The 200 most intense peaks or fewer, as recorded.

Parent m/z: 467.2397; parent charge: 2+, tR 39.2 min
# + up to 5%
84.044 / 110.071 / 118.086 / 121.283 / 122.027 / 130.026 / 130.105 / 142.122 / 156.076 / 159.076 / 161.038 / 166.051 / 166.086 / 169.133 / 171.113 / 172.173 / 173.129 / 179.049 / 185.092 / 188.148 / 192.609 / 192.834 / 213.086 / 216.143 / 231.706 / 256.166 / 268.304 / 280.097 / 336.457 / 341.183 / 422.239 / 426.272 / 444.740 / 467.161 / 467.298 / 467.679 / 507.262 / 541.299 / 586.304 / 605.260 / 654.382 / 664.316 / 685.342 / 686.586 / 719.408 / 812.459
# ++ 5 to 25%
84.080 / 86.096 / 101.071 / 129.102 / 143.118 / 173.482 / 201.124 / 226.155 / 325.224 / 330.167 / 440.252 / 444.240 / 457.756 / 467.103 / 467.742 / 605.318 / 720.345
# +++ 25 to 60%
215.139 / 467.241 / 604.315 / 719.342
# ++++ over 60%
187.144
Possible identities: {"TLDPKVTGC": "99%"}
PTMs: none; Calculated mass: 932.4637 Da; Precursor error: +1.2 ppm; Share of listed intensity explained: 74%; Bonds covered: 6 of 8; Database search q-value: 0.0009; From protein: H/ACA ribonucleoprotein complex subunit DKC1 (DKC1, O60832); Species: Homo sapiens; Residues whose order the peaks leave open: T1-L2, K5-V6
Assignments:
imm(K-NH3): 84.080
imm(L/I): 86.096
y1: 122.027
internal TG: 159.076
y2-H2O: 161.038
internal VT-CO: 173.129
y2: 179.049
internal DP-CO: 185.092
a2: 187.144
a2 M+1: 188.148
internal VT: 201.124
internal DP: 213.086
b2: 215.139
b2 M+1: 216.143
internal PK: 226.155
y3: 280.097
internal PKV: 325.224
b3: 330.167
internal DPK: 341.183
internal PKVT: 426.272
internal DPKV: 440.252
parent^2+: 467.241
parent^2+ M+1: 467.742
y5: 507.262
y6-H2O: 586.304
y6: 604.315
y6 M+1: 605.318
b6: 654.382
y7: 719.342
y7 M+1: 720.345
b8: 812.459

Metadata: Material from Homo sapiens was analysed. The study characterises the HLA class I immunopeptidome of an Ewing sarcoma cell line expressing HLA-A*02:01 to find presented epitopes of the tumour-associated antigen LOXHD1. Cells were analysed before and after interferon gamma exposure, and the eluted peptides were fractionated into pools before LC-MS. Experimental condition: run type: fraction series; strain: SK-N-MC expressing HLA-A*02:01; material: cells; health: Ewing sarcoma; treatment: interferon gamma; dose: 100 IU/mL; time: 24 h; extract: HLA class I peptides (bb7.2 immunoprecipitation); fraction: 2. Measurement was carried out with no protease digestion. The spectra come from Orbitrap Fusion, and fragmentation was by HCD.